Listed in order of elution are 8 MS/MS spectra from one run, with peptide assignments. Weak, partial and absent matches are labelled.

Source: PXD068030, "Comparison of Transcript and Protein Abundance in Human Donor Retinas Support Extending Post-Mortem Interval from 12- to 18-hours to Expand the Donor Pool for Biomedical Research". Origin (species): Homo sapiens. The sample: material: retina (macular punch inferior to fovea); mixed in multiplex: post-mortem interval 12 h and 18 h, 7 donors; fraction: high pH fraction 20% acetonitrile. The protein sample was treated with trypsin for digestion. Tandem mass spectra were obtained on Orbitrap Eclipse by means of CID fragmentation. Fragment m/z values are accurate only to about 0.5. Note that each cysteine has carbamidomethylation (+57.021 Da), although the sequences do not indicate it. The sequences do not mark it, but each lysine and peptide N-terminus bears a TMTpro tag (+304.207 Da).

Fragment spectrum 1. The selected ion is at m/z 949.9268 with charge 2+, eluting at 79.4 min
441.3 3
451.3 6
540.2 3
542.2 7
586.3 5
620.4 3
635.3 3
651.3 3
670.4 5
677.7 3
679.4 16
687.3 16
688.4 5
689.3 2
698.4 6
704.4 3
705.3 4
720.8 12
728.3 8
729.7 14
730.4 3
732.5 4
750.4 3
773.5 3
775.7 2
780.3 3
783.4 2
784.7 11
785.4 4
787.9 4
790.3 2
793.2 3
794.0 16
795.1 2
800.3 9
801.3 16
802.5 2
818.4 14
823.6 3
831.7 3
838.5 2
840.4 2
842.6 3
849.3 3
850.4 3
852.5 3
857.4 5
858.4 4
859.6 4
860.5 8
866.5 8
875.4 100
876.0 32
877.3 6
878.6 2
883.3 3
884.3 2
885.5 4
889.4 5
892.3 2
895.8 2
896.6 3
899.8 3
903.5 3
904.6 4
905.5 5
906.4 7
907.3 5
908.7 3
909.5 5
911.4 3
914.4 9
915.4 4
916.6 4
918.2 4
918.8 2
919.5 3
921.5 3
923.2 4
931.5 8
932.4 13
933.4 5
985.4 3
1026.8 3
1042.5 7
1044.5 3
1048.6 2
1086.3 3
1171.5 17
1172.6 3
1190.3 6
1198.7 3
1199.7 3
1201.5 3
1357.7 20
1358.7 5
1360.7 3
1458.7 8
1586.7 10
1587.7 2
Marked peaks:
441.3  y_3
542.2  y_4
728.3  y_5
857.4  y_6
985.4  y_7
1201.5  y_9
698.4  b_3
785.4  b_4
914.4  b_5
1042.5  b_6
1171.5  b_7
1357.7  b_8
1458.7  b_9
1586.7  b_10
670.4  a_3
858.4  y_6+i
915.4  b_5+i
1172.6  b_7+i
1358.7  b_8+i
1587.7  b_10+i
Possible identities:
* TYESEQEWTQYM (90%)
Calculated mass: 1897.8365 Da
Matched intensity: 21%
Bonds covered: 8 of 11
Protein match: Rod cGMP-specific 3',5'-cyclic phosphodiesterase subunit alpha (PDE6A, P16499)
Cleavage: one end was not made by the enzyme

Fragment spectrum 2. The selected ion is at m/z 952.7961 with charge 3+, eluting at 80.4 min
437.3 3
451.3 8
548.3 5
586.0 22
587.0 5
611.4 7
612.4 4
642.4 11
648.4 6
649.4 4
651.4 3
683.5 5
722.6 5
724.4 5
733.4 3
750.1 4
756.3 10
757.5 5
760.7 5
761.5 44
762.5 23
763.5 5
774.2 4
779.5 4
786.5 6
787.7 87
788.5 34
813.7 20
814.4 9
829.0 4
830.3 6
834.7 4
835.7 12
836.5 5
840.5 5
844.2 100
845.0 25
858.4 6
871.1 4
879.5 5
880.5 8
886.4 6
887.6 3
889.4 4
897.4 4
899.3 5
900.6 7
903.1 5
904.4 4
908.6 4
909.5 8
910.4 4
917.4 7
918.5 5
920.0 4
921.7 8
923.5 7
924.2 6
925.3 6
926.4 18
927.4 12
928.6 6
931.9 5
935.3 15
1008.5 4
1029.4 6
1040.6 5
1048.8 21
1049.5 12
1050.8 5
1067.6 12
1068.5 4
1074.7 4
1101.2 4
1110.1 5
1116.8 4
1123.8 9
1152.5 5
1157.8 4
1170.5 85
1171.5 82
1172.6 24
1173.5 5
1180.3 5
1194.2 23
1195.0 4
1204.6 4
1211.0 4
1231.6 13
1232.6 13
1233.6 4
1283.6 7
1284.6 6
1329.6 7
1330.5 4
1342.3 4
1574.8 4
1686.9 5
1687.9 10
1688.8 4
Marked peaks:
437.3  y_3
1170.5  y_10
586.0  y_10(2+)
1283.6  y_11
642.4  y_11(2+)
813.7  y_14(2+)
871.1  y_15(2+)
1048.8  y_19(2+)
648.4  b_3
761.5  b_4
858.4  b_5
1116.8  b_8
1231.6  b_9
787.7  b_12(2+)
1686.9  b_13
844.2  b_13(2+)
1152.5  y_10-H2O
840.5  b_5-H2O
762.5  b_4+i
1284.6  y_11+i
Possible identities:
* TLEIPGNSDPNMIPDGDFN(+0.98)SYVR (80%)
* something unlisted (20%)

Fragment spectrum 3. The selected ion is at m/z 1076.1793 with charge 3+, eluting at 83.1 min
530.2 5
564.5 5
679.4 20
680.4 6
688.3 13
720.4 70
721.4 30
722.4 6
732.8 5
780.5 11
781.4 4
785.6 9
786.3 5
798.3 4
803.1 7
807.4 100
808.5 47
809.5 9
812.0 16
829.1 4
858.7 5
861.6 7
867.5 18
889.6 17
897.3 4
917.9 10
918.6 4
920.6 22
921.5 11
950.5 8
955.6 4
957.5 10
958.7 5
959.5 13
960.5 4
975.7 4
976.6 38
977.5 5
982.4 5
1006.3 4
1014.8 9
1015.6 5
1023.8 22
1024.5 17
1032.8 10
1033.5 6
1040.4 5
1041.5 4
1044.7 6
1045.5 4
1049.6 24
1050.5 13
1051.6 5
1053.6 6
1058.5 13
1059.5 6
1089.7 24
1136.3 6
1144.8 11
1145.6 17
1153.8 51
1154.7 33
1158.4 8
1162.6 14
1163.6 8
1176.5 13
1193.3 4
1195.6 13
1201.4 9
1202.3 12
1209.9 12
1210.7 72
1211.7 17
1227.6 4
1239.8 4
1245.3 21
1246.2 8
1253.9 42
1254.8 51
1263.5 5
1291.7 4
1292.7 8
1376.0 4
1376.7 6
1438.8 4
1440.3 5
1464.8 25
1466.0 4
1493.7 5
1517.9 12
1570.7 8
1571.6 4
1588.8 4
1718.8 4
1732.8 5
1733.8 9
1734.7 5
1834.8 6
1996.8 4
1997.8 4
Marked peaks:
720.4  y_6
807.4  y_7
920.6  y_8
1049.6  y_9
1162.6  y_10
1291.7  y_11
1493.7  y_13
829.1  y_14(2+)
679.4  b_4
780.5  b_5
867.5  b_6
982.4  b_7
1570.7  b_12
1733.8  b_13
1834.8  b_14
917.9  b_14(2+)
1032.8  b_16(2+)
1089.7  b_17(2+)
1153.8  b_18(2+)
1210.7  b_19(2+)
1253.9  b_20(2+)
959.5  b_15-H2O(2+)
1245.3  b_20-H2O(2+)
1517.9  b_25-H2O(2+)
680.4  b_4+i
721.4  y_6+i
781.4  b_5+i
808.5  y_7+i
921.5  y_8+i
1050.5  y_9+i
1163.6  y_10+i
1571.6  b_12+i
1734.7  b_13+i
Possible identities:
* SSTVTSDDNDN(+0.98)EYTTELELSPFSTIR (60%)
* SSTVTSDDN(+0.98)DNEYTTELELSPFSTIR (35%)
These differ only in where the modification sits.
Protein match: Prosaposin receptor GPR37 (GPR37, O15354)

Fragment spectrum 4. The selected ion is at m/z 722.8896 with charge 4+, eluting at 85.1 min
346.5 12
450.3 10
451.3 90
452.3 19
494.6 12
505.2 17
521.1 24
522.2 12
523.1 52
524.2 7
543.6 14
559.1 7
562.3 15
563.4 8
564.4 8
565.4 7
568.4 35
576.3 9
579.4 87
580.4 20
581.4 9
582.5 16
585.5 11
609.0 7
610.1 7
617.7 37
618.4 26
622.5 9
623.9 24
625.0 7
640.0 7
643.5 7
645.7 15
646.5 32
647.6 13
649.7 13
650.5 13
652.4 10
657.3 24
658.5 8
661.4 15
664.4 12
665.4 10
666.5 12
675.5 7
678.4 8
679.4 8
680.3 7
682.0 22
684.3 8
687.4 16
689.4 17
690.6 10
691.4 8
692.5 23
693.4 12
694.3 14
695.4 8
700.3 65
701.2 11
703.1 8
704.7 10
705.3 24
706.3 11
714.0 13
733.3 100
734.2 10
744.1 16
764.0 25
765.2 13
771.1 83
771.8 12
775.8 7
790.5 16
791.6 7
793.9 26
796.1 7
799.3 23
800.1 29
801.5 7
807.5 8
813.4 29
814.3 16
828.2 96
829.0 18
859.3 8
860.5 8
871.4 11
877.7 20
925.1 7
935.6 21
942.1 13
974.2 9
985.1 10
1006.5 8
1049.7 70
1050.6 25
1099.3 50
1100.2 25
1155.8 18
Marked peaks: none
Possible identities: no peptide assigned

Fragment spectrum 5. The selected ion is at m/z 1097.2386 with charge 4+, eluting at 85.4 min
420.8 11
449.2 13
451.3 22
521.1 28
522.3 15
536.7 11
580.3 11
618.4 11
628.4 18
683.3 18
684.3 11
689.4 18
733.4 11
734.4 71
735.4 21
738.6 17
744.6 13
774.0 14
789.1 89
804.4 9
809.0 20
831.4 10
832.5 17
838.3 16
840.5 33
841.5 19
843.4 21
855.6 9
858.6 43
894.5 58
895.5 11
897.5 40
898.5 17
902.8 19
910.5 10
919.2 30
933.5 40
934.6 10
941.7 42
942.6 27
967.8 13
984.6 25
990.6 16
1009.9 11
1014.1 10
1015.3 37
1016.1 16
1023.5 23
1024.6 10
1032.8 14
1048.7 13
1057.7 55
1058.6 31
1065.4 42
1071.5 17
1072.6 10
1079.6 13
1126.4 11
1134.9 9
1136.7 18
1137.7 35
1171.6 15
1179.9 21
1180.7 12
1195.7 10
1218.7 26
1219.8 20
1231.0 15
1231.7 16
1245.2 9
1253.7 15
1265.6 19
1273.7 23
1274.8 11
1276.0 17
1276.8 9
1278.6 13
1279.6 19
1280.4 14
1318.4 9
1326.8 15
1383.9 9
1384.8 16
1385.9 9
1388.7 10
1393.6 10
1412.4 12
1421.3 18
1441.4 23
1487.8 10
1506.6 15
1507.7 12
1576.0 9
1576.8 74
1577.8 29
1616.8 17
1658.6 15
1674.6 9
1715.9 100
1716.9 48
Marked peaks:
451.3  y_1
580.3  y_2
840.5  y_4
420.8  y_4(2+)
897.5  y_5
449.2  y_5(2+)
984.6  y_6
1071.5  y_7
738.6  y_11(2+)
774.0  y_12(2+)
855.6  y_13(2+)
941.7  y_15(2+)
1015.3  y_16(2+)
1079.6  y_17(2+)
1276.0  y_20(2+)
1383.9  y_22(2+)
618.4  b_3
689.4  b_4
804.4  b_5
1278.6  b_9
1393.6  b_10
1506.6  b_11
1057.7  b_16(2+)
1218.7  y_8 or y_19(2+)
841.5  y_4+i
898.5  y_5+i
1072.6  y_7+i
1507.7  b_11+i
Possible identities:
* NQAADDDDEDLNDTNYDEFN(+0.98)GYAGSLFSSGPYEK (50%)
* NQAADDDDEDLNDTN(+0.98)YDEFNGYAGSLFSSGPYEK (15%)
* NQAADDDDEDLN(+0.98)DTNYDEFNGYAGSLFSSGPYEK (15%)
* something unlisted (20%)
These differ only in where the modification sits.

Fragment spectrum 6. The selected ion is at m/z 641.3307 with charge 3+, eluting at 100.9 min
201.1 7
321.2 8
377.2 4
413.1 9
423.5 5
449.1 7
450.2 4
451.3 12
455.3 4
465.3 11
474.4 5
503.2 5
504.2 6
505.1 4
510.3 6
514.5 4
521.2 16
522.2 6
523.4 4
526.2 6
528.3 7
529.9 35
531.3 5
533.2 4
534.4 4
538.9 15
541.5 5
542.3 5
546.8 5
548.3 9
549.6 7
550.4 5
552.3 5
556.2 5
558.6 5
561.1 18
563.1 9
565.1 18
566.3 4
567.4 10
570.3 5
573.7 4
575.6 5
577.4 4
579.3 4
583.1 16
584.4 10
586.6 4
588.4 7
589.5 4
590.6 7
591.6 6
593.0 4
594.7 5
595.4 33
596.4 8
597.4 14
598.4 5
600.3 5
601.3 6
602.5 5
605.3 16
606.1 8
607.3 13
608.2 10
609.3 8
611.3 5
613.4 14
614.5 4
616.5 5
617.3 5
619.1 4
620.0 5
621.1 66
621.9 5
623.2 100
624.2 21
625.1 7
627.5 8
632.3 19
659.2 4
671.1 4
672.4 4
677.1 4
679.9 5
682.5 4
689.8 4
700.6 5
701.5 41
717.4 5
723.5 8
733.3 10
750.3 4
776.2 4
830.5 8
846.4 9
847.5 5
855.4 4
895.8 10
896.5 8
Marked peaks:
521.2  y_4
733.3  y_6
538.9  b_7(2+)
595.4  b_8(2+)
701.5  b_10(2+)
895.8  b_13(2+)
529.9  b_7-H2O(2+)
846.4  y_7 or b_5
522.2  y_4+i
Possible identities:
* SPEEVTELVLDNCL (60%)
* something unlisted (40%)

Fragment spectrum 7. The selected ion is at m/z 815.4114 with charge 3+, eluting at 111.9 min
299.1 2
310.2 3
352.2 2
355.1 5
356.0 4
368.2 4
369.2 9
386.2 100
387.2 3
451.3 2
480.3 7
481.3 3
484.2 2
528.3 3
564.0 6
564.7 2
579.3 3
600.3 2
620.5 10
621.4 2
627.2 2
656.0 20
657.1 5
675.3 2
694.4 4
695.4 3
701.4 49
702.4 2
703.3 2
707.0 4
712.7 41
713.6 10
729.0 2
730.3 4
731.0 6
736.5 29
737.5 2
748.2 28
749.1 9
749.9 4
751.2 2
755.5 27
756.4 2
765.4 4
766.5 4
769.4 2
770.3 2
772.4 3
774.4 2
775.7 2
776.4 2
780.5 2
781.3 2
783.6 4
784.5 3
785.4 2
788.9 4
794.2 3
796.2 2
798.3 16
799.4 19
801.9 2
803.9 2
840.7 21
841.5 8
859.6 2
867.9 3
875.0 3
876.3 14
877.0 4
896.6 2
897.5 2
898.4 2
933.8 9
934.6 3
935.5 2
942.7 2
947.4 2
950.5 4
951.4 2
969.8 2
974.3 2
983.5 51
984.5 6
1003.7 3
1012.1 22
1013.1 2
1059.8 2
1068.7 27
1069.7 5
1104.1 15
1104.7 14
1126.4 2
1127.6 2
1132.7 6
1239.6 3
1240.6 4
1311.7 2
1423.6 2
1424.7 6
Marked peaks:
310.2  y_3
480.3  y_5
579.3  y_6
694.4  y_7
765.4  y_8
950.5  y_10
1239.6  b_8
620.5  b_8(2+)
656.0  b_9(2+)
1423.6  b_10
712.7  b_10(2+)
748.2  b_11(2+)
840.7  b_13(2+)
876.3  b_14(2+)
933.8  b_15(2+)
1104.1  b_19(2+)
481.3  y_5+i
695.4  y_7+i
951.4  y_10+i
Possible identities:
* FDTEEEAIAIANAADVGLAGY (90%)
Calculated mass: 2443.2079 Da
Matched intensity: 25%
Bonds covered: 10 of 20
Protein match: Succinate-semialdehyde dehydrogenase, mitochondrial (ALDH5A1, P51649)
Cleavage: one end was not made by the enzyme

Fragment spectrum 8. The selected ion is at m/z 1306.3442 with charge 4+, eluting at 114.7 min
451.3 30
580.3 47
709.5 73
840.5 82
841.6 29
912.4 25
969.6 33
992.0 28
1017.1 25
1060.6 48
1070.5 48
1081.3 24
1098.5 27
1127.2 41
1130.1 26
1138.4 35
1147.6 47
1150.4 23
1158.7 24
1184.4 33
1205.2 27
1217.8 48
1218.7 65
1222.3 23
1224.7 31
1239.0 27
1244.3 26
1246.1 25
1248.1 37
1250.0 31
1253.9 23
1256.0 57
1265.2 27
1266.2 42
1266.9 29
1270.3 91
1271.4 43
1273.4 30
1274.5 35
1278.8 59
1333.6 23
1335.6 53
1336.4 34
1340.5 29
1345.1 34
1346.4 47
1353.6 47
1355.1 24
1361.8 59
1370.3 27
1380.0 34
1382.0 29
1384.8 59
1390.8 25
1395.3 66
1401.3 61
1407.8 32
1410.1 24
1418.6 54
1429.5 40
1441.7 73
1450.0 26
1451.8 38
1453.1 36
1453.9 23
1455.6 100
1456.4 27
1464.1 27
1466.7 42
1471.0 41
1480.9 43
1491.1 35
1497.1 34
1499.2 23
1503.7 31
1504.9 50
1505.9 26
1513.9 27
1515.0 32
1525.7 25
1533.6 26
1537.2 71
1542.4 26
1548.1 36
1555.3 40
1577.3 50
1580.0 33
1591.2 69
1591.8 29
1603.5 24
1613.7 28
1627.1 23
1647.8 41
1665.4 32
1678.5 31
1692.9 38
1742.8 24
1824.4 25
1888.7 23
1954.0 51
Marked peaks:
451.3  y_1
580.3  y_2
709.5  y_3
840.5  y_4
969.6  y_5
1070.5  y_6
1217.8  y_7
1401.3  y_19(2+)
1340.5  b_22(2+)
1555.3  b_25(2+)
1824.4  b_29(2+)
1888.7  b_30(2+)
1384.8  b_33(3+)
1418.6  b_34(3+)
1591.2  b_38(3+)
841.6  y_4+i
Possible identities:
* N(+0.98)PQNSSQSADGLRCAVSDVEMQEHYDEFFEEVFTEMEEK isolated at M+1 (45%)
* NPQNSSQSADGLRCAVSDVEMQ(+0.98)EHYDEFFEEVFTEMEEK isolated at M+1 (25%)
* NPQN(+0.98)SSQSADGLRCAVSDVEMQEHYDEFFEEVFTEMEEK isolated at M+1 (15%)
* something unlisted (15%)